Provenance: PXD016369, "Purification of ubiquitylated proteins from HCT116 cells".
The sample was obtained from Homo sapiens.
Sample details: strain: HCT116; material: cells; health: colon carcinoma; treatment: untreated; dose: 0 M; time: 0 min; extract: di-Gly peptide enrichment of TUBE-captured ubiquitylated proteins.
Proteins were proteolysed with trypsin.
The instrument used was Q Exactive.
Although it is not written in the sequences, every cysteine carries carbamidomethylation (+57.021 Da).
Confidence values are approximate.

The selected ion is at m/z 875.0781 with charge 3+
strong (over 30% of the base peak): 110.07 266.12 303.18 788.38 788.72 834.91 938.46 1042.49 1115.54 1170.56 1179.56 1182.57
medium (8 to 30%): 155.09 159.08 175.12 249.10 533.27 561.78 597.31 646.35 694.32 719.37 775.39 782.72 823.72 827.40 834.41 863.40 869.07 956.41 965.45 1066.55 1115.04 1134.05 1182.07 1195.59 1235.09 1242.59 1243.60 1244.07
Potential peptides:
  HQEGEIFDTEK(gg)EKYEITEQR [high]
Mods: a diglycine remnant of ubiquitin on K11
Intensity explained: 64%
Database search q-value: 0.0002
Protein match: Large ribosomal subunit protein eL6 (RPL6, Q02878)
Taxon: Homo sapiens
Observed mass: 2622.212 Da
Stretches of unproven order: G4-I6, F7-D8, T9-E10, T17-E18
Peak identities: 110.07 (immonium H), 175.12 (y(1)), 249.10 (b(2)-NH3), 266.12 (b(2)), 303.18 (y(2)), 533.27 (y(4)), 646.35 (y(5)), 694.32 (b(6)), 719.37 (y(10) 2+), 775.39 (y(6)), 834.41 (y(12) 2+), 834.91 (y(12) 2+ iso1), 869.07 (precursor-H2O 3+), 938.46 (y(7)), 956.41 (b(8)), 965.45 (y(14) 2+), 1066.55 (y(8)), 1115.04 (y(17) 2+), 1115.54 (y(17) 2+ iso1), 1170.56 (y(18)-H2O 2+), 1179.56 (y(18) 2+), 1195.59 (y(9)), 1235.09 (y(19)-NH3 2+), 1243.60 (y(19) 2+)